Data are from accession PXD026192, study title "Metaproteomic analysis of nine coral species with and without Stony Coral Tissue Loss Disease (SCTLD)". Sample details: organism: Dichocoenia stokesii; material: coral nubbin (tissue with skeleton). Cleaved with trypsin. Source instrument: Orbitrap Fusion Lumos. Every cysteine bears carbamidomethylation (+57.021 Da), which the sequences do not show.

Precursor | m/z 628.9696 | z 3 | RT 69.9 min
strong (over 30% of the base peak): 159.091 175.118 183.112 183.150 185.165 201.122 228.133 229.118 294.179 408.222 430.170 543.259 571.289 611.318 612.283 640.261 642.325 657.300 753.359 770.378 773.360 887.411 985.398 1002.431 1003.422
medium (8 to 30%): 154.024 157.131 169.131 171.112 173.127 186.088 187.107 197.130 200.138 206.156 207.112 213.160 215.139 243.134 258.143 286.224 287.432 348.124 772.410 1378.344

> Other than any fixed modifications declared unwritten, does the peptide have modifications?
No reportable modification.

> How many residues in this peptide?
Peptide length = 15 residues.

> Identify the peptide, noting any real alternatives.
{"INWENILDNMAYNFK": 0.99}

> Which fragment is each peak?
Imm-W (159.091), a2 (200.138), internal LD-CO (201.122), b2 (228.133), internal LD (229.118), y2 (294.179), y3 (408.222), internal NWE (430.170), b4 (543.259), y4 (571.289), b5-NH3 (640.261), y5 (642.325), b5 (657.300), b6-NH3 (753.359), b6 (770.378), y6 (773.360), y7 (887.411), y8-NH3 (985.398), y8 (1002.431)

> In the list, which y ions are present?
y2, y3, y4, y5, y6, y7 and y8.

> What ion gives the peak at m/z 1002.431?
mz=1002.431; ion=y8; description=the last 8 residues (DNMAYNFK), charge 1+